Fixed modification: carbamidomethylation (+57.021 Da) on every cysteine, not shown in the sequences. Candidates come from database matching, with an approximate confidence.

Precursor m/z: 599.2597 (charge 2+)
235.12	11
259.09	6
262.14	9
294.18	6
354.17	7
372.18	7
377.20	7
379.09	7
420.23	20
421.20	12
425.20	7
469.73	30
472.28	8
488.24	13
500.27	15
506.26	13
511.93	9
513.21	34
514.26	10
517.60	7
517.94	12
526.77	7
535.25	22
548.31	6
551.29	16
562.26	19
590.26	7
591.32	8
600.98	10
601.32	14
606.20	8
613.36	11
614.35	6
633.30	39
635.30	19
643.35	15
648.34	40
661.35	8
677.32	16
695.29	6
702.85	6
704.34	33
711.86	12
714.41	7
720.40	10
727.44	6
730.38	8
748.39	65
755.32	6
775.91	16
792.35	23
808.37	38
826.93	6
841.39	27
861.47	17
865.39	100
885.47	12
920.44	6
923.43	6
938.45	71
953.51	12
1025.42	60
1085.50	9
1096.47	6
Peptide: TACGCLDCLK (prob. 80%); else TACGCLDCIK (prob. 15%)
Ion assignments, assuming the first: 420.23 (y3), 513.21 (y8++), 535.25 (y4), 590.26 (precursor-H2O++), 648.34 (y5), 808.37 (y6), 865.39 (y7), 1025.42 (y8), 1096.47 (y9)

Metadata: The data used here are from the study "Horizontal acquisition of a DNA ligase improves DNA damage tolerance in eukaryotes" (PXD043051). The origin of the sample is Adineta vaga. Conditions of this sample: material: whole animal soluble protein extract. The enzyme used for digestion was trypsin. The mass spectrometer was timsTOF Pro.